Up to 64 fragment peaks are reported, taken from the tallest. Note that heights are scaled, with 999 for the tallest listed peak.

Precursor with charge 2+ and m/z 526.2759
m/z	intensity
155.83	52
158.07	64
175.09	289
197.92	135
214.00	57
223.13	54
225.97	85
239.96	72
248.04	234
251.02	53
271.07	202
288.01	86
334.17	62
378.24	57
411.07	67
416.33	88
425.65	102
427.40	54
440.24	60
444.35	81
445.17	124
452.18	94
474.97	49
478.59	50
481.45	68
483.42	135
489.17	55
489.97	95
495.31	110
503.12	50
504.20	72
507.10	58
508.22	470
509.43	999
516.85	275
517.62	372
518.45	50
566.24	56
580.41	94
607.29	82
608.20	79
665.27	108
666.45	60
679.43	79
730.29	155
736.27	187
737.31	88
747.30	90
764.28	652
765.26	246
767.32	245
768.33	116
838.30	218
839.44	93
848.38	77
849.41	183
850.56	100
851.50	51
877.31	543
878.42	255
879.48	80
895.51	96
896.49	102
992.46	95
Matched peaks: 175.09: y1; 288.01: y2; 444.35: y4; 607.29: y5; 767.32: y6; 838.30: y7; 214.00: b1; 445.17: b3; 608.20: b4; 665.27: b5; 764.28: b6; 877.31: b7; 158.07: y1-NH3; 271.07: y2-NH3; 747.30: b6-NH3; 736.27: a6; 849.41: a7; 517.62: prec-H2O 2+; 666.45: b5 iso1; 765.26: b6 iso1; 768.33: y6 iso1; 839.44: y7 iso1; 878.42: b7 iso1
Peptide call: (cam)-RAC(cam)YGVLR
Conf.: 65%
Runners-up: none
Neutral mass: 1050.537 Da

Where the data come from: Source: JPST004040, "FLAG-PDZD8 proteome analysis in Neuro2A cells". Organism: Mus musculus. Sample details: strain: Neuro2A; material: cells; extract: anti-FLAG immunoprecipitate, SDS-PAGE gel. Proteolysis was carried out with trypsin. Acquisition instrument: LTQ Orbitrap. Fragment m/z values are accurate only to about 0.5.